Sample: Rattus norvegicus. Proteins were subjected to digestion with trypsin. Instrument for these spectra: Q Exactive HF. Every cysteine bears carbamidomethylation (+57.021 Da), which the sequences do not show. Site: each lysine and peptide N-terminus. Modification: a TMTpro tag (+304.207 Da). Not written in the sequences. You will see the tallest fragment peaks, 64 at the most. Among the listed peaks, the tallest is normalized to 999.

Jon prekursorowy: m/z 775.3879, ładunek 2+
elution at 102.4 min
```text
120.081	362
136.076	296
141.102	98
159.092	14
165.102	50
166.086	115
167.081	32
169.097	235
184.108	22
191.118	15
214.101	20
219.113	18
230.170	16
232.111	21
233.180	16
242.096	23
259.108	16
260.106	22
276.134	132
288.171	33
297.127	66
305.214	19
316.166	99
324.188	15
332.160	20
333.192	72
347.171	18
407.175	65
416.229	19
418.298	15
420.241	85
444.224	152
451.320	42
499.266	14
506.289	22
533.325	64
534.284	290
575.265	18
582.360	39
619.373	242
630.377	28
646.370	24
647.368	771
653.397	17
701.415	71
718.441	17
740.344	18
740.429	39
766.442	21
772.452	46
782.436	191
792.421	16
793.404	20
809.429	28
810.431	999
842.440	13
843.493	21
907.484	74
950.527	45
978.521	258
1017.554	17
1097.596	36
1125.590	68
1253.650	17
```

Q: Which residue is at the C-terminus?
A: F (phenylalanine).

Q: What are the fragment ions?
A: 120.081 -> Imm-F; 136.076 -> Imm-Y; 141.102 -> internal PA-28; 166.086 -> y1; 169.097 -> internal PA; 191.118 -> internal AF-28; 219.113 -> internal AF; 232.111 -> internal QM-28; 260.106 -> internal QM; 276.134 -> internal FQ; 297.127 -> y2; 305.214 -> intact tag; 316.166 -> internal PAF; 332.160 -> internal YPA; 347.171 -> internal AFQ; 407.175 -> y3-18; 420.241 -> b1; 444.224 -> internal PAFQ; 506.289 -> a2; 534.284 -> b2; 575.265 -> internal PAFQM; 619.373 -> a3; 647.368 -> b3; 740.344 -> y6; 782.436 -> a4; 792.421 -> b4-18; 793.404 -> b4-17; 810.431 -> b4; 907.484 -> b5; 950.527 -> a6; 978.521 -> b6; 1097.596 -> a7; 1125.590 -> b7; 1253.650 -> b8

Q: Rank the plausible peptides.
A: DNIYPAFQMF [0.99]

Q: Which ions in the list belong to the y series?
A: y1, y2 and y6.